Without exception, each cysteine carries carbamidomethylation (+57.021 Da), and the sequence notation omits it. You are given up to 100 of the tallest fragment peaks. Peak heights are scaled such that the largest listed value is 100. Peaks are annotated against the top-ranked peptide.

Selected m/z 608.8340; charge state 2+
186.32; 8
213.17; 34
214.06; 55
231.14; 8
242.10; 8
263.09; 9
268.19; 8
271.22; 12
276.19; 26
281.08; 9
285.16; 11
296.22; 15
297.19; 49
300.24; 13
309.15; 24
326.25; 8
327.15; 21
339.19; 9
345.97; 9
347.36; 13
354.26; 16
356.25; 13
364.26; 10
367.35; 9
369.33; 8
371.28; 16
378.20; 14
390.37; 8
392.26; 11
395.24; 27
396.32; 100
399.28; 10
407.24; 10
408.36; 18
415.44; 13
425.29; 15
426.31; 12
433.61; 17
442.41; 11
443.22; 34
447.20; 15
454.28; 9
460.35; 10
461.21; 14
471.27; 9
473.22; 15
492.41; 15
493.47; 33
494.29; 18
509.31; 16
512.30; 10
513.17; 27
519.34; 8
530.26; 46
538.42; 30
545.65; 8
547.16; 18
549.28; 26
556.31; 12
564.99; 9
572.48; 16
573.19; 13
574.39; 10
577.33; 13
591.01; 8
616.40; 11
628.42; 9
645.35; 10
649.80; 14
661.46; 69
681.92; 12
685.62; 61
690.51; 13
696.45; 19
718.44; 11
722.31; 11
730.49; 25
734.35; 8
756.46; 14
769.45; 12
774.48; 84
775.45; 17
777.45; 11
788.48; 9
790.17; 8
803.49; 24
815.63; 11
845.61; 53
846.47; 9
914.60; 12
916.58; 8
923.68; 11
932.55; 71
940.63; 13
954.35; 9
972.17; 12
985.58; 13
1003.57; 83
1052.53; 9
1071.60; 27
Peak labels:
774.48: y(7)
1003.57: y(10)
932.55: y(9)
661.46: y(6)
214.06: b(2)
845.61: y(8)
443.22: b(5)
538.42: b(6)-H2O
276.19: y(2)
775.45: y(7) iso1
354.26: b(4)-H2O
425.29: b(5)-H2O
756.46: y(7)-H2O
347.36: y(3)
985.58: y(10)-H2O
556.31: b(6)
285.16: b(3)
460.35: y(4)
846.47: y(8) iso1
1052.53: b(11)-H2O
268.19: b(3)-NH3
186.32: a(2)
Ranking:
#1 VNASAINSIAEK, confident
Mods: none
Molecular formula: C51H89N15O19
Monoisotopic mass: 1215.6459 Da
Precursor mass error: +6.2 ppm
Matched intensity: 34%
Backbone bonds with an ion: 8 of 11
Order not fixed by the main ion series: V1-N2, N7-S8, E11-K12

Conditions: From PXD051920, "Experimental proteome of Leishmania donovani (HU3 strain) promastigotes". In terms of species, the sample is from Leishmania donovani. Sample conditions: strain: HU3; material: promastigote cells; time: mid-logarithmic growth phase; medium: RPMI with 10% fetal bovine serum and hemin. Enzymatic digestion was performed using trypsin. The mass spectrometer was LTQ Orbitrap Velos. Fragment masses are of low resolution, good to about 0.5 m/z.